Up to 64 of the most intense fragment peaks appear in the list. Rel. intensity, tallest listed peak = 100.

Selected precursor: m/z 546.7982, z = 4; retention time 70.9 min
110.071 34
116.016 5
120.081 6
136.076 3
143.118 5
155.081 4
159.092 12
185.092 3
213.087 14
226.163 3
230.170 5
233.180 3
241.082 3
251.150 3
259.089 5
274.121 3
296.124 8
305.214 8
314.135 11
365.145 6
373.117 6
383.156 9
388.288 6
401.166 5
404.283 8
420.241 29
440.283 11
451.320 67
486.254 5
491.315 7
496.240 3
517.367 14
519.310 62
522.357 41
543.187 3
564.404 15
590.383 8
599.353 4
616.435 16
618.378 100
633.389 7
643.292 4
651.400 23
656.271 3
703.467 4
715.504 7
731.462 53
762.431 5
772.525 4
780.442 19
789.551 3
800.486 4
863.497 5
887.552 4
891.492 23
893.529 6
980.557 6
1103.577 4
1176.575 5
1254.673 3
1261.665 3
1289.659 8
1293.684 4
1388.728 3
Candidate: [TMTpro]-DVVIC[Carbamidomethyl]PDTSLEEAK[TMTpro]
Reliability: 0.99
Competing matches: -
PTMs: a TMTpro tag on the N-terminus, carbamidomethylation on C5 and a TMTpro tag on K14; Explained intensity: 70%; Source protein: Parkinson disease protein 7 homolog (Park7, O88767); Position in protein: 49-62; Protein's organism: Rattus norvegicus; Residues the ladder does not order: P6-D7
Fragment assignments: internal PD-CO 185.092; internal PD 213.087; y1++ 226.163; internal IC[Carbamidomethyl] 274.121; internal PDT-H2O 296.124; tag ion 305.214; internal PDT 314.135; internal C[Carbamidomethyl]PD 373.117; internal PDTS 401.166; b1+ 420.241; y1+ 451.320; a2+ 491.315; b2+ 519.310; y2+ 522.357; a3+ 590.383; b3+ 618.378; y3-H2O+ 633.389; internal PDTSLE 643.292; y3+ 651.400; a4+ 703.467; b4+ 731.462; y4-H2O+ 762.431; y4+ 780.442; a5+ 863.497; b5+ 891.492; y5+ 893.529; y6+ 980.557; b7+ 1103.577; y9+ 1293.684

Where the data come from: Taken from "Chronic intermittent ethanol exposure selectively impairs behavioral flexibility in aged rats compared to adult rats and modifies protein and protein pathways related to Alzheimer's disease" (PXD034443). Sample species: Rattus norvegicus. enzyme=trypsin. The instrument was Q Exactive HF.